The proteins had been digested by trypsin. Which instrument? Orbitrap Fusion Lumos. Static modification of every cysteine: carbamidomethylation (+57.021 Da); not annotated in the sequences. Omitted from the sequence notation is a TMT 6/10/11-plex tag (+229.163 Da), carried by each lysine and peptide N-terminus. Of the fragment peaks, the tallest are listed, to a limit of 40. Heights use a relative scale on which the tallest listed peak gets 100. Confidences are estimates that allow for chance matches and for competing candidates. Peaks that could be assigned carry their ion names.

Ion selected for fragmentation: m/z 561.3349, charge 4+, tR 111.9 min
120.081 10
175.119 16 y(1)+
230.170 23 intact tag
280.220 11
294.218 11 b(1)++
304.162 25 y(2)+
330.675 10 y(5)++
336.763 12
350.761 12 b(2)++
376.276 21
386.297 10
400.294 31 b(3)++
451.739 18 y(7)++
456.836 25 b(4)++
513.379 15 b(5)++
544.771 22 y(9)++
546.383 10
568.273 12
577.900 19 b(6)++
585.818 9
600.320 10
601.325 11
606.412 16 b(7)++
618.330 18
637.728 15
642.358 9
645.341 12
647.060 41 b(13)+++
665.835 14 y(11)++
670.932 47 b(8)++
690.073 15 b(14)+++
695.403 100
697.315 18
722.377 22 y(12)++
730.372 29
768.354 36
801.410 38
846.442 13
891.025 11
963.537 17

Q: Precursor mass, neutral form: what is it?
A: By the relation M = (m/z − 1.00728) × 4, M is 2241.310 Da.

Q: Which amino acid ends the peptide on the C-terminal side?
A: Arginine (R)

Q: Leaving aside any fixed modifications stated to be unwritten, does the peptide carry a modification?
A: No.

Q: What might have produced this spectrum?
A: KLVILEGELERAEER (very strong, 99%)

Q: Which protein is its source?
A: Tropomyosin 4 (TPM4, A0ABI7YWS0), residues 168 to 182.

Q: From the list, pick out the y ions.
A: y1, y2, y5, y7, y9, y11 and y12.

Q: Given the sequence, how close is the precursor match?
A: The expected m/z is 561.3347, making the error +0.3 ppm.

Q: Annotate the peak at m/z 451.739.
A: The ion observed at m/z 451.739 is y(7)++. It represents the last 7 residues (LERAEER), charge 2+.